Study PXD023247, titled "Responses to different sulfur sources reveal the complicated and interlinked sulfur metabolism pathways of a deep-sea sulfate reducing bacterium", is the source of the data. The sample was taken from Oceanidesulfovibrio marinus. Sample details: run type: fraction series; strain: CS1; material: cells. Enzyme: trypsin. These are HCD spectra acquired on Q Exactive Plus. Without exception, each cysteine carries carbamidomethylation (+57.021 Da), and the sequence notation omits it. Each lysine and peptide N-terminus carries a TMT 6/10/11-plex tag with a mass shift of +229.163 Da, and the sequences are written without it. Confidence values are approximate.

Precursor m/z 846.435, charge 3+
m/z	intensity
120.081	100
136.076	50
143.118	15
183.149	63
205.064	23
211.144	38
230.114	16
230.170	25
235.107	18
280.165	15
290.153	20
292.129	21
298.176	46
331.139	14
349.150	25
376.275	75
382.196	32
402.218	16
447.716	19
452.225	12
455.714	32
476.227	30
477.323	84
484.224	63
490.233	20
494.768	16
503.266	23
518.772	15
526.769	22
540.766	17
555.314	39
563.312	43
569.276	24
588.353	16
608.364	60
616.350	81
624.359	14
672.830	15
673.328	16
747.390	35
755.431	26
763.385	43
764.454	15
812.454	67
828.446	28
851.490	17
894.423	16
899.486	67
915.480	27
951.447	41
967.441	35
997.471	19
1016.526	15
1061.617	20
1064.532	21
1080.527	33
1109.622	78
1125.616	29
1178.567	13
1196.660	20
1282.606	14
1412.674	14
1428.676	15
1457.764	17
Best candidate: GDTIM[Oxidation]M[Oxidation]GIGGFSPLSGFMTK (confidence 99%)
Modified residues: oxidation on M5 and oxidation on M6
Share of listed intensity explained: 59%
From protein: sulfate adenylyltransferase (sat, A0A6P1ZKR7)
Protein positions: 44-63
Protein's organism: Oceanidesulfovibrio marinus
Residues the ladder does not order: G1-D2, M6-G7, G9-F11, P13-L14
Annotated peaks: y1 = 376.275, y2 = 477.323, y3 = 608.364, y4 = 755.431, y5 = 812.454, y6 = 899.486, y8 = 1109.622, y8++ = 555.314, y9 = 1196.660, y12 = 1457.764, b2 = 402.218, b3 = 503.266, b4 = 616.350, b5 = 763.385, b7 = 967.441, b8 = 1080.527, b12 = 1428.676, b8-CH4SO = 1016.526, a4 = 588.353, PL-CO internal = 183.149, M[Oxidation]G internal = 205.064, PL internal = 211.144, FS internal = 235.107, SPL-H2O internal = 280.165, GFS internal = 292.129, SPL internal = 298.176, GGFS internal = 349.150, Imm-F = 120.081, intact tag = 230.170